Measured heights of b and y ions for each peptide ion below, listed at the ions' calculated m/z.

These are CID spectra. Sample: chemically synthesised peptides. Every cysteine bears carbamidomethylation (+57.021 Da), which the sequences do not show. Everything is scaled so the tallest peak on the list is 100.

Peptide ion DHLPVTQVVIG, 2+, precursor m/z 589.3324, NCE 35
189.123,4 (y2+)
253.093,1 (b2+)
288.192,1 (y3+)
332.177,1 (b6++)
366.177,1 (b3+)
387.260,1 (y4+)
396.206,1 (b7++)
445.740,7 (b8++)
463.230,1 (b4+)
495.274,46 (b9++)
515.319,1 (y5+)
531.819,1 (y10++)
551.816,100 (b10++)
562.298,2 (b5+)
616.366,1 (y6+)
663.346,1 (b6+)
715.435,1 (y7+)
791.405,2 (b7+)
812.488,1 (y8+)
890.473,5 (b8+)
925.572,1 (y9+)
989.541,28 (b9+)
1062.631,1 (y10+)

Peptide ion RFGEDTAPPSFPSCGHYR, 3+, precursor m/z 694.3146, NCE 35
238.124,1 (y3++)
304.177,1 (b2+)
338.182,2 (y2+)
353.661,1 (b6++)
389.180,3 (b7++)
390.166,1 (y6++)
437.706,5 (b8++)
438.693,22 (y7++)
475.241,2 (y3+)
486.233,4 (b9++)
490.241,2 (b4+)
512.227,9 (y8++)
529.749,4 (b10++)
532.263,3 (y4+)
555.743,2 (y9++)
603.283,7 (b11++)
604.269,4 (y10++)
605.268,7 (b5+)
651.809,7 (b12++)
652.796,100 (y11++)
688.314,8 (y12++)
706.315,4 (b6+)
738.838,1 (y13++)
775.341,1 (b14++)
777.353,59 (b7+)
779.325,7 (y6+)
803.851,1 (b15++)
872.381,5 (b16++)
874.405,1 (b8+)
876.378,42 (y7+)
889.384,2 (y16++)
962.918,1 (y17++)
971.458,1 (b9+)
1023.447,5 (y8+)
1058.490,7 (b10+)
1110.479,3 (y9+)
1205.559,10 (b11+)
1207.531,10 (y10+)
1304.584,2 (y11+)

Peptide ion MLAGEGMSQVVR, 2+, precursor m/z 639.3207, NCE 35
245.132,16 (b2+)
274.187,11 (y2+)
316.169,15 (b3+)
360.197,1 (y6++)
373.190,16 (b4+)
373.256,16 (y3+)
388.708,1 (y7++)
453.229,2 (y8++)
481.740,2 (y9++)
501.314,15 (y4+)
502.233,27 (b5+)
517.258,46 (y10++)
559.254,6 (b6+)
573.800,16 (y11++)
588.346,48 (y5+)
690.295,17 (b7+)
719.387,18 (y6+)
776.408,100 (y7+)
777.327,27 (b8+)
905.386,22 (b9+)
905.451,22 (y8+)
962.472,50 (y9+)
1004.454,13 (b10+)
1033.510,77 (y10+)
1103.522,19 (b11+)
1146.594,3 (y11+)

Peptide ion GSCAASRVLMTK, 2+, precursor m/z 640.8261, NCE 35
248.160,20 (y2+)
305.091,2 (b3+)
345.653,1 (b7++)
374.231,1 (y6++)
376.129,3 (b4+)
379.201,27 (y3+)
395.187,2 (b8++)
417.747,1 (y7++)
447.166,3 (b5+)
451.729,5 (b9++)
453.265,3 (y8++)
488.784,7 (y9++)
492.285,15 (y4+)
517.250,6 (b10++)
534.198,1 (b6+)
567.773,14 (b11++)
568.799,33 (y10++)
591.353,12 (y5+)
612.315,20 (y11++)
690.299,13 (b7+)
747.455,7 (y6+)
789.367,22 (b8+)
834.487,20 (y7+)
902.451,67 (b9+)
905.524,24 (y8+)
976.561,15 (y9+)
1033.492,100 (b10+)
1134.539,33 (b11+)
1136.591,2 (y10+)